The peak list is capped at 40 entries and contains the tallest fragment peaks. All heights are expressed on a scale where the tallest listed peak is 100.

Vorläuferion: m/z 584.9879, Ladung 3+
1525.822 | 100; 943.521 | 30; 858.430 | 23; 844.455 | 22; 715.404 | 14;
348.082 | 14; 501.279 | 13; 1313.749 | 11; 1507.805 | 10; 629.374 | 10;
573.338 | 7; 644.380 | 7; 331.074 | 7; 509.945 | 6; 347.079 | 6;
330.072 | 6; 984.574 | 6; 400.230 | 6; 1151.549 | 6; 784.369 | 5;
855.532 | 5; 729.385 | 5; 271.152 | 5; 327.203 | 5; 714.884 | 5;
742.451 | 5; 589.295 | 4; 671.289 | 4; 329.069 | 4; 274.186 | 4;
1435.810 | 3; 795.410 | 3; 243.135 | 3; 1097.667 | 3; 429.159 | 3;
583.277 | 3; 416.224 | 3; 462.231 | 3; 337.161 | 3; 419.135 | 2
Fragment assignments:
243.135: int LE
327.203: int KTP
400.230: y3+
429.159: int PDTD
501.279: y4+
629.374: y5+
671.289: int PDTDLE
714.884: y12++
742.451: y6+
855.532: y7+
984.574: y8+
1097.667: y9+
1313.749: y11+
1507.805: y13-H2O+
1525.822: y13+
Putative peptide: LNPDTDLELIKTPQR [0.99]
Calculated mass: 1751.9418 Da; Precursor error: +0.1 ppm; Source protein: Serine/threonine-protein phosphatase 2A 56 kDa regulatory subunit delta isoform (RTS1, P38903); Residues: 246-260; Protein's organism: Saccharomyces cerevisiae; Precursor neutral mass: 1751.942 Da; Order taken from the database: L1-N2, T5-D6, P13-R15

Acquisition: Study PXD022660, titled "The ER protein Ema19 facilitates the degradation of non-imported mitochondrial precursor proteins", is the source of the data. The study covers Chlamydomonas reinhardtii and Saccharomyces cerevisiae. Sample details: material: cell lysate; medium: full medium with 2% glucose; extract: GFP-Trap co-immunoprecipitation, on-bead tryptic digest. Cleaved with trypsin. Measured on Q Exactive HF. Fragments with a clear isotope pattern were recalculated as singly charged ions.